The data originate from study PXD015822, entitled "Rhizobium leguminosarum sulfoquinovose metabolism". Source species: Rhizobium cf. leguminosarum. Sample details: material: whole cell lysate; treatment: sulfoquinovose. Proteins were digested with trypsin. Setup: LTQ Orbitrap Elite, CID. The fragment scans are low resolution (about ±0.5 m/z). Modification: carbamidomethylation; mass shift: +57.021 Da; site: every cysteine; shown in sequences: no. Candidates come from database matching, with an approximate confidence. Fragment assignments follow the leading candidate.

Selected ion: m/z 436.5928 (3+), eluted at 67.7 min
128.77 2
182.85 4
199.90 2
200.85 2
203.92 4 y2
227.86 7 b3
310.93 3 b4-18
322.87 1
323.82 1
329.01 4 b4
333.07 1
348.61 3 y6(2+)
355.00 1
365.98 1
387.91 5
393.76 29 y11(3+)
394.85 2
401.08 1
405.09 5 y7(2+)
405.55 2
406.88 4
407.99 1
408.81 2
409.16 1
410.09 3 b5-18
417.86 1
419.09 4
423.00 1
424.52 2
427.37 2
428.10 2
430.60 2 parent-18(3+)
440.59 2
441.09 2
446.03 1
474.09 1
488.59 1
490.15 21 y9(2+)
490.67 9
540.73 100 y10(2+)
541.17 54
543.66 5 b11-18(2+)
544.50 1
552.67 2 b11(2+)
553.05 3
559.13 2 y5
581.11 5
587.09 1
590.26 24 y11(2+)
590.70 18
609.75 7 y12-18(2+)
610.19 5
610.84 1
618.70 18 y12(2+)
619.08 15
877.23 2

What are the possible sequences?
#1 AGVTVALHLLEGK (0.99)

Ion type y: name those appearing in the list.
y2, y5, y6, y7, y9, y10, y11 and y12.